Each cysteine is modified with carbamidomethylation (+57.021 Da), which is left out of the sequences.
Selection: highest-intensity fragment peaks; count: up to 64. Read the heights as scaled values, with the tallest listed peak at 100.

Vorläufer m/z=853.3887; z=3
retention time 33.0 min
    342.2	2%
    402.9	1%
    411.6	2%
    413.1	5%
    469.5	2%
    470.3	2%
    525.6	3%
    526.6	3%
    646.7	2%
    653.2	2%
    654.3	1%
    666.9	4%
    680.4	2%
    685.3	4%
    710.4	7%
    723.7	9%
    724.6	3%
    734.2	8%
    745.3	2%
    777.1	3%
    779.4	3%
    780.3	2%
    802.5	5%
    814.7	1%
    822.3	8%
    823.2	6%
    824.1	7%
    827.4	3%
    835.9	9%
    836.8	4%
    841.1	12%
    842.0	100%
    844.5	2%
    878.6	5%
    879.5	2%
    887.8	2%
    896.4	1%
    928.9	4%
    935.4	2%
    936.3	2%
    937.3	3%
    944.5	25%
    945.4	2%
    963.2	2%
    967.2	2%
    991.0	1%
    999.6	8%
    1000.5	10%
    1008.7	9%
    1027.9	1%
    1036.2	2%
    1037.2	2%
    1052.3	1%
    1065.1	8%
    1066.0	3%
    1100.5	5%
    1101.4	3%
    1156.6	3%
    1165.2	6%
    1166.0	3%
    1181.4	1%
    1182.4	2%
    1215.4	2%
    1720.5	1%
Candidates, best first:
- QTEALQNQAQHQEDDHSQMGTR[Label:13C(6)] - very strong
Mods: a heavy SILAC label on R22; Elemental formula: C94[13C]6H158N36O41S; Precursor mass error: +5.3 ppm; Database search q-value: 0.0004; Protein's organism: Mus musculus; Stretches of unproven order: Q1-T2, N7-Q10, H11-D14, S17-R22
What each peak is: 685.3 y6 | 822.3 y7 | 469.5 y8 2+ | 723.7 y12 2+ | 944.5 y16 2+ | 1008.7 y17 2+ | 1065.1 y18 2+ | 710.4 y18 3+ | 1100.5 y19 2+ | 734.2 y19 3+ | 1165.2 y20 2+ | 777.1 y20 3+ | 878.6 y15-H2O 2+ | 935.4 y16-H2O 2+ | 999.6 y17-H2O 2+ | 413.1 b4-NH3 | 680.4 b12-H2O 2+ | 802.5 b14-H2O 2+

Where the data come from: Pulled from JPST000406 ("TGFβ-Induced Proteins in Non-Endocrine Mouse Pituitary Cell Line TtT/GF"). The sample was obtained from Mus musculus. Sample details: strain: TtT/GF; material: cultured cells; silac mix: vehicle (light) and SB431542 TGFβ receptor I inhibitor (heavy); fraction: fraction 4. Digestion enzyme: trypsin. The instrument was LTQ Orbitrap. Fragment masses are of low resolution, good to about 0.5 m/z.